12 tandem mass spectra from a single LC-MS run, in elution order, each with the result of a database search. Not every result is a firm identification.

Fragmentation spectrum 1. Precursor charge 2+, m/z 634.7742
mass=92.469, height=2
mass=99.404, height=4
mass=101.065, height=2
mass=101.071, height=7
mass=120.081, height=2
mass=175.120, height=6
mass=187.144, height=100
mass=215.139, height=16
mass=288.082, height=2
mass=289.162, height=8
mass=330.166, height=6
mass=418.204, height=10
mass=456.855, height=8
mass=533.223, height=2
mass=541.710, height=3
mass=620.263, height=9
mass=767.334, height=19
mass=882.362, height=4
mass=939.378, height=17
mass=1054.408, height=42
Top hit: TLDGDFSDENR
P(correct): 99%
Modifications: none | Monoisotopic mass: 1267.5317 Da | Precursor error: +1.7 ppm | Explained intensity: 90%
Ions assigned:
mass=92.469, height=2 = ?
mass=99.404, height=4 = ?
mass=101.065, height=2 = ?
mass=101.071, height=7 = ?
mass=120.081, height=2 = imm F
mass=175.120, height=6 = y1
mass=187.144, height=100 = a2
mass=215.139, height=16 = b2
mass=288.082, height=2 = internal DGD
mass=289.162, height=8 = y2
mass=330.166, height=6 = b3
mass=418.204, height=10 = y3
mass=456.855, height=8 = ?
mass=533.223, height=2 = ?
mass=541.710, height=3 = ?
mass=620.263, height=9 = y5
mass=767.334, height=19 = y6
mass=882.362, height=4 = y7
mass=939.378, height=17 = y8
mass=1054.408, height=42 = y9

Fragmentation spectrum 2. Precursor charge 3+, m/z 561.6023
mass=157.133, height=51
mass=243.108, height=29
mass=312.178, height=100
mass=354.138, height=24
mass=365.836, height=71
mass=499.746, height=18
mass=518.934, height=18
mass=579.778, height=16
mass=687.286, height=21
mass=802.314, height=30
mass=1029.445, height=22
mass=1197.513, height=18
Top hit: LAQGGQVNLDMEDHR
P(correct): 90%
Modifications: none | Monoisotopic mass: 1681.7842 Da | Precursor error: +0.5 ppm | Explained intensity: 60%
Ions assigned:
mass=157.133, height=51 = a2
mass=243.108, height=29 = internal QGG
mass=312.178, height=100 = y2
mass=354.138, height=24 = ?
mass=365.836, height=71 = ?
mass=499.746, height=18 = ?
mass=518.934, height=18 = ?
mass=579.778, height=16 = ?
mass=687.286, height=21 = y5
mass=802.314, height=30 = y6
mass=1029.445, height=22 = y8
mass=1197.513, height=18 = ?

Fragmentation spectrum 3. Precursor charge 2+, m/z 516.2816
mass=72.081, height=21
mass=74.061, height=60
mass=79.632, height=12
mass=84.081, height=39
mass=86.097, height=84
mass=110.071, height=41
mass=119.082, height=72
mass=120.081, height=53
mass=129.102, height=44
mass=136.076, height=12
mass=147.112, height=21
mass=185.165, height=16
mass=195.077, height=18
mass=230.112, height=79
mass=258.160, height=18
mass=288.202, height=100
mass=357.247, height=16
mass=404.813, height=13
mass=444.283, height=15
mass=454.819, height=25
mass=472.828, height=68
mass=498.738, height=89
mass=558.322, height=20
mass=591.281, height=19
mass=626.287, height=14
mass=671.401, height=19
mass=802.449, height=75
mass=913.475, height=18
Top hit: TQMLNSPIK
P(correct): 99%
Modifications: none | Monoisotopic mass: 1030.5481 Da | Precursor error: +0.5 ppm | Explained intensity: 45%
Ions assigned:
mass=72.081, height=21 = ?
mass=74.061, height=60 = a1
mass=79.632, height=12 = ?
mass=84.081, height=39 = imm K-17
mass=86.097, height=84 = imm L/I
mass=110.071, height=41 = ?
mass=119.082, height=72 = ?
mass=120.081, height=53 = ?
mass=129.102, height=44 = y1-18
mass=136.076, height=12 = ?
mass=147.112, height=21 = y1
mass=185.165, height=16 = ?
mass=195.077, height=18 = ?
mass=230.112, height=79 = b2
mass=258.160, height=18 = ?
mass=288.202, height=100 = ?
mass=357.247, height=16 = y3
mass=404.813, height=13 = ?
mass=444.283, height=15 = y4
mass=454.819, height=25 = ?
mass=472.828, height=68 = ?
mass=498.738, height=89 = ?
mass=558.322, height=20 = y5
mass=591.281, height=19 = ?
mass=626.287, height=14 = ?
mass=671.401, height=19 = y6
mass=802.449, height=75 = y7
mass=913.475, height=18 = y8-17

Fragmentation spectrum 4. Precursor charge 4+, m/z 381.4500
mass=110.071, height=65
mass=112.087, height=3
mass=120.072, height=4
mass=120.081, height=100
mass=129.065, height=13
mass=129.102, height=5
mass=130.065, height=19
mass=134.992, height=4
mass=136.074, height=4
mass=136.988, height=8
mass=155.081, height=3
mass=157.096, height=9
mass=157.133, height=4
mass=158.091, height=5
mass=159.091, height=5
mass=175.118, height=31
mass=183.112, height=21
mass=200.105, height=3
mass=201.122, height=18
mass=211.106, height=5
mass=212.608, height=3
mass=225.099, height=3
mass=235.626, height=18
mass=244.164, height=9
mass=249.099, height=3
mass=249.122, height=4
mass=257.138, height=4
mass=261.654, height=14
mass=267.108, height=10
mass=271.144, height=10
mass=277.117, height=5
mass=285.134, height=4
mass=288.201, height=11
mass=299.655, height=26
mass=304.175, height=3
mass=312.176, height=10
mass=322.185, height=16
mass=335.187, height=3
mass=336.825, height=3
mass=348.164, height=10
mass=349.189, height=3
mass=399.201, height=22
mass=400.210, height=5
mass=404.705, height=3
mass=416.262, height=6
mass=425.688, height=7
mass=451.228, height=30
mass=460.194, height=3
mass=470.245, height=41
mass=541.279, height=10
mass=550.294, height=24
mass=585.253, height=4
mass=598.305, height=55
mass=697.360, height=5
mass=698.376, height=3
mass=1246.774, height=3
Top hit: AIHEVFEVGAASHR
P(correct): 99%
Modifications: none | Monoisotopic mass: 1521.7688 Da | Precursor error: +1.4 ppm | Explained intensity: 75%
Ions assigned:
mass=110.071, height=65 = imm H
mass=112.087, height=3 = imm R-17
mass=120.072, height=4 = ?
mass=120.081, height=100 = imm F
mass=129.065, height=13 = internal GA
mass=129.102, height=5 = internal VG-28
mass=130.065, height=19 = ?
mass=134.992, height=4 = ?
mass=136.074, height=4 = ?
mass=136.988, height=8 = ?
mass=155.081, height=3 = ?
mass=157.096, height=9 = internal VG
mass=157.133, height=4 = a2
mass=158.091, height=5 = y1-17
mass=159.091, height=5 = ?
mass=175.118, height=31 = y1
mass=183.112, height=21 = ?
mass=200.105, height=3 = y3^2
mass=201.122, height=18 = ?
mass=211.106, height=5 = ?
mass=212.608, height=3 = ?
mass=225.099, height=3 = internal SH
mass=235.626, height=18 = y4^2
mass=244.164, height=9 = ?
mass=249.099, height=3 = internal HE-18
mass=249.122, height=4 = internal FE-28
mass=257.138, height=4 = ?
mass=261.654, height=14 = ?
mass=267.108, height=10 = internal HE
mass=271.144, height=10 = y5^2
mass=277.117, height=5 = internal FE
mass=285.134, height=4 = ?
mass=288.201, height=11 = ?
mass=299.655, height=26 = y6^2
mass=304.175, height=3 = b3-18
mass=312.176, height=10 = y2
mass=322.185, height=16 = b3
mass=335.187, height=3 = ?
mass=336.825, height=3 = ?
mass=348.164, height=10 = ?
mass=349.189, height=3 = b6^2
mass=399.201, height=22 = y3
mass=400.210, height=5 = ?
mass=404.705, height=3 = b7-18^2
mass=416.262, height=6 = ?
mass=425.688, height=7 = ?
mass=451.228, height=30 = b4
mass=460.194, height=3 = ?
mass=470.245, height=41 = y4
mass=541.279, height=10 = y5
mass=550.294, height=24 = b5
mass=585.253, height=4 = ?
mass=598.305, height=55 = y6
mass=697.360, height=5 = b6
mass=698.376, height=3 = ?
mass=1246.774, height=3 = ?

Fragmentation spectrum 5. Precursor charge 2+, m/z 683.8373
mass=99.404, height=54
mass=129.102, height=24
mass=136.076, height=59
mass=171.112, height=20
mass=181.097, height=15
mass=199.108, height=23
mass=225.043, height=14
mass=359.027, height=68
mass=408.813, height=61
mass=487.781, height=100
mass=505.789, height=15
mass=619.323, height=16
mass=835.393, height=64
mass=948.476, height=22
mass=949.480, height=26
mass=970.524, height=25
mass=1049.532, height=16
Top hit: YGPTITDNNMIK
P(correct): 90%
Modifications: none | Monoisotopic mass: 1365.6599 Da | Precursor error: +0.1 ppm | Explained intensity: 36%
Ions assigned:
mass=99.404, height=54 = ?
mass=129.102, height=24 = y1-18
mass=136.076, height=59 = imm Y
mass=171.112, height=20 = ?
mass=181.097, height=15 = ?
mass=199.108, height=23 = ?
mass=225.043, height=14 = ?
mass=359.027, height=68 = ?
mass=408.813, height=61 = ?
mass=487.781, height=100 = ?
mass=505.789, height=15 = ?
mass=619.323, height=16 = y5
mass=835.393, height=64 = y7
mass=948.476, height=22 = y8
mass=949.480, height=26 = y8 M+1
mass=970.524, height=25 = ?
mass=1049.532, height=16 = y9

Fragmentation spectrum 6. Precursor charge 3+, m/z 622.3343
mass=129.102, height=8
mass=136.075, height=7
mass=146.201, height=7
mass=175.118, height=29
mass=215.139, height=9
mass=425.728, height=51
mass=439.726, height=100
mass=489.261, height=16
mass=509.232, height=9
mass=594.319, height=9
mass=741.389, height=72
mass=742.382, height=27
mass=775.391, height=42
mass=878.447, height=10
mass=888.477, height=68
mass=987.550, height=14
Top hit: LRDLGADHVITEEQLR
P(correct): 90%
Modifications: none | Monoisotopic mass: 1863.9803 Da | Precursor error: +0.4 ppm | Explained intensity: 75%
Ions assigned:
mass=129.102, height=8 = ?
mass=136.075, height=7 = ?
mass=146.201, height=7 = ?
mass=175.118, height=29 = y1
mass=215.139, height=9 = internal IT
mass=425.728, height=51 = ?
mass=439.726, height=100 = b8^2
mass=489.261, height=16 = b9^2
mass=509.232, height=9 = ?
mass=594.319, height=9 = ?
mass=741.389, height=72 = b7
mass=742.382, height=27 = ?
mass=775.391, height=42 = y6
mass=878.447, height=10 = b8
mass=888.477, height=68 = y7
mass=987.550, height=14 = y8

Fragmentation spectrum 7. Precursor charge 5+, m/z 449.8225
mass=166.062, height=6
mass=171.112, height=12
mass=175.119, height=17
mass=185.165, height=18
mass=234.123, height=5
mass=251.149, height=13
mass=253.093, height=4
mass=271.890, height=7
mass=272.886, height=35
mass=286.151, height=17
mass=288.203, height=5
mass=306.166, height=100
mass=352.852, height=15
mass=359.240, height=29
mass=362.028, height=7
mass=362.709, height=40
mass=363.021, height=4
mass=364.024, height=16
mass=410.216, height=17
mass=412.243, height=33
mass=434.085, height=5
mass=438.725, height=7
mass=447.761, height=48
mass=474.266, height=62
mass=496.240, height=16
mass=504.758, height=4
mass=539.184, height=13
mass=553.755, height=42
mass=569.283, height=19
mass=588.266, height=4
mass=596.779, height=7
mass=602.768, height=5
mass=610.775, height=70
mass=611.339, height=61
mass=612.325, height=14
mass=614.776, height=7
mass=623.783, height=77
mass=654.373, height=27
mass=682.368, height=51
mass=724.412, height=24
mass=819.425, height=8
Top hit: REPWLHGDDNMAVIHDALR
P(correct): 99%
Modifications: none | Monoisotopic mass: 2244.0858 Da | Precursor error: -4.3 ppm | Explained intensity: 68%
Ions assigned:
mass=166.062, height=6 = ?
mass=171.112, height=12 = internal AV
mass=175.119, height=17 = y1
mass=185.165, height=18 = ?
mass=234.123, height=5 = ?
mass=251.149, height=13 = internal LH
mass=253.093, height=4 = internal HD
mass=271.890, height=7 = ?
mass=272.886, height=35 = ?
mass=286.151, height=17 = b2
mass=288.203, height=5 = y2
mass=306.166, height=100 = y5^2
mass=352.852, height=15 = ?
mass=359.240, height=29 = y3
mass=362.028, height=7 = ?
mass=362.709, height=40 = y6^2
mass=363.021, height=4 = ?
mass=364.024, height=16 = ?
mass=410.216, height=17 = b6^2
mass=412.243, height=33 = y7^2
mass=434.085, height=5 = ?
mass=438.725, height=7 = b7^2
mass=447.761, height=48 = y8^2
mass=474.266, height=62 = y4
mass=496.240, height=16 = b8^2
mass=504.758, height=4 = ?
mass=539.184, height=13 = ?
mass=553.755, height=42 = b9^2
mass=569.283, height=19 = b4
mass=588.266, height=4 = ?
mass=596.779, height=7 = ?
mass=602.768, height=5 = ?
mass=610.775, height=70 = b10^2
mass=611.339, height=61 = ?
mass=612.325, height=14 = ?
mass=614.776, height=7 = ?
mass=623.783, height=77 = ?
mass=654.373, height=27 = a5
mass=682.368, height=51 = b5
mass=724.412, height=24 = y6
mass=819.425, height=8 = b6

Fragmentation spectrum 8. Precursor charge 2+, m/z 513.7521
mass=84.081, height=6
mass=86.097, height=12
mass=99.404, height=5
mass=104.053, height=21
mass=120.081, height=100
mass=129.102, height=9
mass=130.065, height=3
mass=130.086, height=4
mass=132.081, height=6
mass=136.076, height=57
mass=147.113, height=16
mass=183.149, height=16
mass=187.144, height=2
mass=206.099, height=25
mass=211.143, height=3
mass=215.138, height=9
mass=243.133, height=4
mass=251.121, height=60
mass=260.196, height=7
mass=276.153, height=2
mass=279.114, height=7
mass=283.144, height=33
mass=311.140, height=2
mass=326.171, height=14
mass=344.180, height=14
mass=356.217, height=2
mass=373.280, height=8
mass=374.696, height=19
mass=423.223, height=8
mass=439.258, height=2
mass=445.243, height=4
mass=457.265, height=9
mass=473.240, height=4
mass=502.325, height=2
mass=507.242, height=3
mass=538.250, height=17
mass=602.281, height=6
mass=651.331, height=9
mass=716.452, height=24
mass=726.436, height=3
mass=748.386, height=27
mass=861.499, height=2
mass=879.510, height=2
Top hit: MFPIDFEK
P(correct): 99%
Modifications: none | Monoisotopic mass: 1025.4892 Da | Precursor error: +0.4 ppm | Explained intensity: 61%
Ions assigned:
mass=84.081, height=6 = imm K-17
mass=86.097, height=12 = imm L/I
mass=99.404, height=5 = ?
mass=104.053, height=21 = imm M
mass=120.081, height=100 = imm F
mass=129.102, height=9 = y1-18
mass=130.065, height=3 = ?
mass=130.086, height=4 = y1-17
mass=132.081, height=6 = ?
mass=136.076, height=57 = ?
mass=147.113, height=16 = y1
mass=183.149, height=16 = internal PI-28
mass=187.144, height=2 = ?
mass=206.099, height=25 = ?
mass=211.143, height=3 = internal PI
mass=215.138, height=9 = ?
mass=243.133, height=4 = ?
mass=251.121, height=60 = a2
mass=260.196, height=7 = ?
mass=276.153, height=2 = y2
mass=279.114, height=7 = b2
mass=283.144, height=33 = ?
mass=311.140, height=2 = ?
mass=326.171, height=14 = y5^2
mass=344.180, height=14 = ?
mass=356.217, height=2 = ?
mass=373.280, height=8 = ?
mass=374.696, height=19 = y6^2
mass=423.223, height=8 = y3
mass=439.258, height=2 = ?
mass=445.243, height=4 = ?
mass=457.265, height=9 = ?
mass=473.240, height=4 = internal FPID
mass=502.325, height=2 = ?
mass=507.242, height=3 = ?
mass=538.250, height=17 = y4
mass=602.281, height=6 = internal PIDFE
mass=651.331, height=9 = y5
mass=716.452, height=24 = ?
mass=726.436, height=3 = ?
mass=748.386, height=27 = y6
mass=861.499, height=2 = ?
mass=879.510, height=2 = ?

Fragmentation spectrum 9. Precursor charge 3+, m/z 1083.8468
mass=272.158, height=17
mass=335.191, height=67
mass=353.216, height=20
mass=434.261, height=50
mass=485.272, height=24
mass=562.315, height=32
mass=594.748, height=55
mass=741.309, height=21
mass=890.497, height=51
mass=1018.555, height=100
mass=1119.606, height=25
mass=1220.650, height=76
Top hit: VATVNPFYDESAQESEYVTTGATQVQVSTK
P(correct): 90%
Modifications: none | Monoisotopic mass: 3248.5361 Da | Precursor error: -5.4 ppm | Explained intensity: 86%
Ions assigned:
mass=272.158, height=17 = b3
mass=335.191, height=67 = y3
mass=353.216, height=20 = b4-18
mass=434.261, height=50 = y4
mass=485.272, height=24 = b5
mass=562.315, height=32 = y5
mass=594.748, height=55 = ?
mass=741.309, height=21 = ?
mass=890.497, height=51 = y8
mass=1018.555, height=100 = y10
mass=1119.606, height=25 = y11
mass=1220.650, height=76 = y12

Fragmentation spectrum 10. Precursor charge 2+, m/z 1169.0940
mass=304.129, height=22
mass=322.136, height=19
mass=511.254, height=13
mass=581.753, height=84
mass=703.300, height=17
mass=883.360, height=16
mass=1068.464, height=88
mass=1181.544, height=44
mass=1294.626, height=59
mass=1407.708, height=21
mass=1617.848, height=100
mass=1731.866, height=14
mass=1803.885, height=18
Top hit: TSLIDIEASIILGQEQDSYGGK
P(correct): 60%
Ions assigned:
mass=304.129, height=22 = ?
mass=322.136, height=19 = ?
mass=511.254, height=13 = y5
mass=581.753, height=84 = ?
mass=703.300, height=17 = ?
mass=883.360, height=16 = ?
mass=1068.464, height=88 = y10
mass=1181.544, height=44 = y11
mass=1294.626, height=59 = y12
mass=1407.708, height=21 = y13
mass=1617.848, height=100 = ?
mass=1731.866, height=14 = ?
mass=1803.885, height=18 = ?

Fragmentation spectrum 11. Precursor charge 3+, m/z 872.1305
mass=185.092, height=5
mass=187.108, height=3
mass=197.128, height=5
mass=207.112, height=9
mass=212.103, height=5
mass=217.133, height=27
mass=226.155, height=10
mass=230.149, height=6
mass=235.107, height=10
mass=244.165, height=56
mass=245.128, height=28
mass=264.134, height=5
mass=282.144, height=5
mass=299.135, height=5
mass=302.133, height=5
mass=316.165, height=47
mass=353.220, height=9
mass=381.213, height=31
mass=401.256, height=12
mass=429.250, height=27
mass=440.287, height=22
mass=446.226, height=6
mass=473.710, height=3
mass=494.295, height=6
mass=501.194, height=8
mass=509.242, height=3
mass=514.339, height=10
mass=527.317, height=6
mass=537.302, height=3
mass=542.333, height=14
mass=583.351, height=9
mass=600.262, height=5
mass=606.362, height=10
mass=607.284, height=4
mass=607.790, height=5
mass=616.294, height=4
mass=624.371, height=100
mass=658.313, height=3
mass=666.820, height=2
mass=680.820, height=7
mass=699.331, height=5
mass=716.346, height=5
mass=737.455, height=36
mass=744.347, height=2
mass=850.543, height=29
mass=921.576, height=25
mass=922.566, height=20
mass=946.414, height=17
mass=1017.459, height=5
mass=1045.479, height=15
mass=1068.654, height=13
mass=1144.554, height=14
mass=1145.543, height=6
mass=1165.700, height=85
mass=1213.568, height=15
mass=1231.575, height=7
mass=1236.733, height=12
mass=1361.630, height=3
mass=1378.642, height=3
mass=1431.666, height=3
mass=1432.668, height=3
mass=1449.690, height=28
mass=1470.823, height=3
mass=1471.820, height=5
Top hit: TKESPNSSDVVSFAPFALLPSPVPK
P(correct): 99%
Modifications: none | Monoisotopic mass: 2613.3690 Da | Precursor error: +0.2 ppm | Explained intensity: 91%
Ions assigned:
mass=185.092, height=5 = internal SP
mass=187.108, height=3 = internal VS
mass=197.128, height=5 = internal PV
mass=207.112, height=9 = internal SF-28
mass=212.103, height=5 = internal PN
mass=217.133, height=27 = internal PF-28
mass=226.155, height=10 = y2-18
mass=230.149, height=6 = b2
mass=235.107, height=10 = internal SF
mass=244.165, height=56 = y2
mass=245.128, height=28 = internal PF
mass=264.134, height=5 = internal PSP-18
mass=282.144, height=5 = internal PSP
mass=299.135, height=5 = internal SPN
mass=302.133, height=5 = internal SDV
mass=316.165, height=47 = internal FAP
mass=353.220, height=9 = ?
mass=381.213, height=31 = internal PSPV
mass=401.256, height=12 = ?
mass=429.250, height=27 = internal PFAL
mass=440.287, height=22 = y4
mass=446.226, height=6 = b4
mass=473.710, height=3 = b9^2
mass=494.295, height=6 = ?
mass=501.194, height=8 = internal PNSSD
mass=509.242, height=3 = ?
mass=514.339, height=10 = ?
mass=527.317, height=6 = y5
mass=537.302, height=3 = ?
mass=542.333, height=14 = internal PFALL
mass=583.351, height=9 = y11^2
mass=600.262, height=5 = internal PNSSDV
mass=606.362, height=10 = y6-18
mass=607.284, height=4 = b12-18^2
mass=607.790, height=5 = b12-17^2
mass=616.294, height=4 = b12^2
mass=624.371, height=100 = y6
mass=658.313, height=3 = ?
mass=666.820, height=2 = ?
mass=680.820, height=7 = b13-18^2
mass=699.331, height=5 = ?
mass=716.346, height=5 = b14-18^2
mass=737.455, height=36 = y7
mass=744.347, height=2 = b7
mass=850.543, height=29 = y8
mass=921.576, height=25 = y9
mass=922.566, height=20 = ?
mass=946.414, height=17 = b9
mass=1017.459, height=5 = ?
mass=1045.479, height=15 = b10
mass=1068.654, height=13 = y10
mass=1144.554, height=14 = b11
mass=1145.543, height=6 = ?
mass=1165.700, height=85 = y11
mass=1213.568, height=15 = b12-18
mass=1231.575, height=7 = b12
mass=1236.733, height=12 = y12
mass=1361.630, height=3 = b13-17
mass=1378.642, height=3 = b13
mass=1431.666, height=3 = b14-18
mass=1432.668, height=3 = b14-17
mass=1449.690, height=28 = b14
mass=1470.823, height=3 = y14
mass=1471.820, height=5 = y14 M+1

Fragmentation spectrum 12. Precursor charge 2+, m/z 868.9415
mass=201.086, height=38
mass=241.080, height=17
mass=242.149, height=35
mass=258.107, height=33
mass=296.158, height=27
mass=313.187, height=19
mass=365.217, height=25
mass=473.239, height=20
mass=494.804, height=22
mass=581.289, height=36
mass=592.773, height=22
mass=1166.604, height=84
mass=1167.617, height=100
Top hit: EALQEPDFLITDFAK
P(correct): 90%
Modifications: none | Monoisotopic mass: 1735.8669 Da | Precursor error: +0.9 ppm | Explained intensity: 87%
Ions assigned:
mass=201.086, height=38 = b2
mass=241.080, height=17 = ?
mass=242.149, height=35 = internal LQ
mass=258.107, height=33 = internal QE
mass=296.158, height=27 = b3-18
mass=313.187, height=19 = internal ALQ
mass=365.217, height=25 = y3
mass=473.239, height=20 = internal PDFL
mass=494.804, height=22 = ?
mass=581.289, height=36 = y5
mass=592.773, height=22 = ?
mass=1166.604, height=84 = y10
mass=1167.617, height=100 = y10 M+1

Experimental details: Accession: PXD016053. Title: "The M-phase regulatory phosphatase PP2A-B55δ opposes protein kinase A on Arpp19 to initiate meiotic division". The sample under study is from Xenopus laevis. Digestion enzyme: trypsin. Acquisition instrument: Q Exactive Plus.